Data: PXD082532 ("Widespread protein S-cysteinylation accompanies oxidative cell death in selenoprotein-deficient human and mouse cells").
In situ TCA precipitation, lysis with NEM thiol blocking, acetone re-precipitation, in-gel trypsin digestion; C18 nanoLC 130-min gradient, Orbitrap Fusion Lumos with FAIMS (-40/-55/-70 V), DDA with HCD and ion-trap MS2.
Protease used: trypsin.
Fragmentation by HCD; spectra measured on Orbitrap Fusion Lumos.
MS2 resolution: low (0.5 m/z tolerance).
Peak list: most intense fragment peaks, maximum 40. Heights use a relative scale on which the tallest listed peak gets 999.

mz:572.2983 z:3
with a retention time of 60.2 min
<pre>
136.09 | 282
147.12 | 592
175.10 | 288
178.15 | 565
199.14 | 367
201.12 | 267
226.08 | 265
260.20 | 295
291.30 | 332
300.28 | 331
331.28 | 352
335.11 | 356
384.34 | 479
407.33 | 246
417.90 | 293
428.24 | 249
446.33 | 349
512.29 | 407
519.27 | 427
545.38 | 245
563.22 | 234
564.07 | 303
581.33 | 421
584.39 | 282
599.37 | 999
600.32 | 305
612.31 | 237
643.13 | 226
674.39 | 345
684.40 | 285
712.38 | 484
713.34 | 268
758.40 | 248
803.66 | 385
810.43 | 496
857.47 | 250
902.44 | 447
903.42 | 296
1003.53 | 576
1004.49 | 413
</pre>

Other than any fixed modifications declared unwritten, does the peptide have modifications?
Yes - N-ethylmaleimide on C8.

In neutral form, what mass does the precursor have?
The neutral mass is 1713.873 Da, from (m/z − 1.00728) × 3.

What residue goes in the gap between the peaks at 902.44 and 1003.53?
They sit 101.09 apart, and that matches threonine (T) (residue mass 101.05).

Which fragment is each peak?
y1 +K 147.12; y2 +L 260.20; y3 +A 331.28; y4 +D 446.33; y5 +V 545.38; y6 +E 674.39; y7 +C(nem) 902.44; y8 +T 1003.53; b3 +RQV 384.34; b4 +Q 512.29; b5 +S 599.37; b5++ 300.28; b6 +L 712.38; b7++ +T 407.33; y4-H2O 428.24; b5-H2O 581.33; b5 isotope 600.32; b6 isotope 713.34; y7 isotope 903.42; y8 isotope 1004.49

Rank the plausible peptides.
* RQVQSLTC(nem)EVDALK: 99%

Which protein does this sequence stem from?
Vimentin (VIM, P08670, Homo sapiens), residues 321 to 334 (not unique: other genes encoding it, 1).